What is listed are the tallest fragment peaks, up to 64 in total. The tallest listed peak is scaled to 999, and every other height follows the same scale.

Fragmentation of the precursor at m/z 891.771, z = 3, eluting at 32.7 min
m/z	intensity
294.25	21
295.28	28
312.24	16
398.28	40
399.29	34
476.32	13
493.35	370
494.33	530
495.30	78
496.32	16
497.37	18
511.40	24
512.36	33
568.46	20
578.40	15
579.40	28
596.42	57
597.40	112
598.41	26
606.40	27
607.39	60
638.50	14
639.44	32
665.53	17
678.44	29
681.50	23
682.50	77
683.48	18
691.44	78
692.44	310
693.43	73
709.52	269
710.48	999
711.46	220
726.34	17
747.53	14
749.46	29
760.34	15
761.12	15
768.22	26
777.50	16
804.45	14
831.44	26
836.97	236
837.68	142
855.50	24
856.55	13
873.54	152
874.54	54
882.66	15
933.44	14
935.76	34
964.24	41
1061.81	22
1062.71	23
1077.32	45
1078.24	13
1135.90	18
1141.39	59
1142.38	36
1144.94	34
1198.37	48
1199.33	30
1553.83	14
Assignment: N[Deamidated]QNLLTQQSIGAAGSQKEGPEGANLF
Conf.: very weak
Other contenders: NQN[Deamidated]LLTQQSIGAAGSQKEGPEGANLF (very weak); NQNLLTQQ[Deamidated]SIGAAGSQKEGPEGANLF (very weak); NQ[Deamidated]NLLTQQSIGAAGSQKEGPEGANLF (very weak)
The fragments leave the site open.
Precursor neutral mass: 2672.291 Da
Fragment annotation, taking the likeliest candidate: 935.76 [b18^2+] | 964.24 [b19^2+] | 1077.32 [b21^2+]

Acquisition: This sample is of Homo sapiens origin. Experimental condition: strain: MCF-10A; material: cells, GFP-CELF1 immunoprecipitate gel band; genotype: overexpression of GFP-tagged wild-type CELF1; extract: chymotrypsin digest. Proteolysis: chymotrypsin. The mass spectrometer used was Orbitrap Fusion Lumos, with CID as the fragmentation method. Fragment masses are of low resolution, good to about 0.5 m/z.